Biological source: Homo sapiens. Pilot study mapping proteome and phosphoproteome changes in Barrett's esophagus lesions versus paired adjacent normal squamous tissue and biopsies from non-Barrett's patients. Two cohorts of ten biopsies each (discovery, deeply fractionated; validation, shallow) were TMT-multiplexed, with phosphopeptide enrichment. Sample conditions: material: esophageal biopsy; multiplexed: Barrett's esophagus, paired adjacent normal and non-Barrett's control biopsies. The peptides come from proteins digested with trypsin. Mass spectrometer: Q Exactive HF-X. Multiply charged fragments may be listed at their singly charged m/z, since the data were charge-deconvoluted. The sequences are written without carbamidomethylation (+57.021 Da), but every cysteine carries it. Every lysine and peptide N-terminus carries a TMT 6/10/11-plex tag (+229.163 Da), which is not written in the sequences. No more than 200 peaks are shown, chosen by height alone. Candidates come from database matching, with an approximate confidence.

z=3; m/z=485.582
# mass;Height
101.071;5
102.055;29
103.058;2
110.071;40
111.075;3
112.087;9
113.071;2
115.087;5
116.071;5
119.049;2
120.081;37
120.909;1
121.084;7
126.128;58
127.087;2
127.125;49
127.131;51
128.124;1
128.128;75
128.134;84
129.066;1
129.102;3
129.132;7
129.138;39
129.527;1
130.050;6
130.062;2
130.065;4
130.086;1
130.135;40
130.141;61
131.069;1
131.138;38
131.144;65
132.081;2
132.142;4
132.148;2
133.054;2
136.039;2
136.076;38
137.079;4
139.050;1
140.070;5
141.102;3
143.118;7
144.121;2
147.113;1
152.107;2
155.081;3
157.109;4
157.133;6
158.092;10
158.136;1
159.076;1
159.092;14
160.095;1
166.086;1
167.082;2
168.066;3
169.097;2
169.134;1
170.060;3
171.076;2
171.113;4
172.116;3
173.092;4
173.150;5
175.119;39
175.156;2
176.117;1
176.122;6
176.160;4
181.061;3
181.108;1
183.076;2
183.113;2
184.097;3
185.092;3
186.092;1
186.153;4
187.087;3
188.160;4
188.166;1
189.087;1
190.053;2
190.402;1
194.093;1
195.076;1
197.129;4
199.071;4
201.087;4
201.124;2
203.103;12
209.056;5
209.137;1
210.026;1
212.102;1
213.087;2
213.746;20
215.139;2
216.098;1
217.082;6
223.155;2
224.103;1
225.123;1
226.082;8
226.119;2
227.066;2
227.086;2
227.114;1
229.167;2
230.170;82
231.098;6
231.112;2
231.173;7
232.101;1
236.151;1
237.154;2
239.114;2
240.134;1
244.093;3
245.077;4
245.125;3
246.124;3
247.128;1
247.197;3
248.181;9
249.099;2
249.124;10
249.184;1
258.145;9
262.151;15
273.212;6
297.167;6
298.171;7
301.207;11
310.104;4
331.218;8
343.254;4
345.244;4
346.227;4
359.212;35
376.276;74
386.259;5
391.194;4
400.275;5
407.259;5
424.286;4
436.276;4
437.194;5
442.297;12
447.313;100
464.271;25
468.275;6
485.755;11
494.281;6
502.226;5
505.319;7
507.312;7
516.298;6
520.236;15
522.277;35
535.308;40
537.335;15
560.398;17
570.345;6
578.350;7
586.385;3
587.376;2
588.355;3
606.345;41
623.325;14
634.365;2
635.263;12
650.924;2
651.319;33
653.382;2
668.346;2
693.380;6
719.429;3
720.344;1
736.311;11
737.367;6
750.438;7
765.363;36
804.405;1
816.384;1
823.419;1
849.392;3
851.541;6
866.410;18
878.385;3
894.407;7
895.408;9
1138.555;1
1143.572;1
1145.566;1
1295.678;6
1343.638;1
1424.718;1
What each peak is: y1 (175.119), y2 (262.151), y3 (391.194), y4 (520.236), y5 (635.263), y6 (736.311), y7 (849.392), b1 (301.207), b2 (464.271), b3 (535.308), b4 (606.345), b5 (719.429), y1-H2O (157.109), y1-NH3 (158.092), y2-NH3 (245.125), y4-H2O (502.226), a1 (273.212), a2 (436.276), a3 (507.312), a4 (578.350), E immonium (102.055), R-NH3 immonium (112.087), Y immonium (136.076), cleaved tag (230.170), tag reporter (126.128), tag reporter (127.125), tag reporter (127.131), tag reporter (128.124), tag reporter (128.128), tag reporter (128.134), tag reporter (129.132), tag reporter (129.138), tag reporter (130.135), tag reporter (130.141), tag reporter (131.138), tag reporter (131.144), E immonium M+1 (103.058), tag reporter M+1 (132.142), tag reporter M+1 (132.148), Y immonium M+1 (137.079), y1 M+1 (176.122), cleaved tag M+1 (231.173)
Shortlist:
* AYAALTDEESR 99%
Calculated monoisotopic mass: 1453.7252 Da; Cleavages seen: 10 of 10; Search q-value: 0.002; From protein: Translocation protein SEC63 homolog (SEC63, Q9UGP8); Protein positions: 148-158; Protein's organism: Homo sapiens; Precursor neutral mass: 1453.724 Da; Order not fixed by the main ion series: none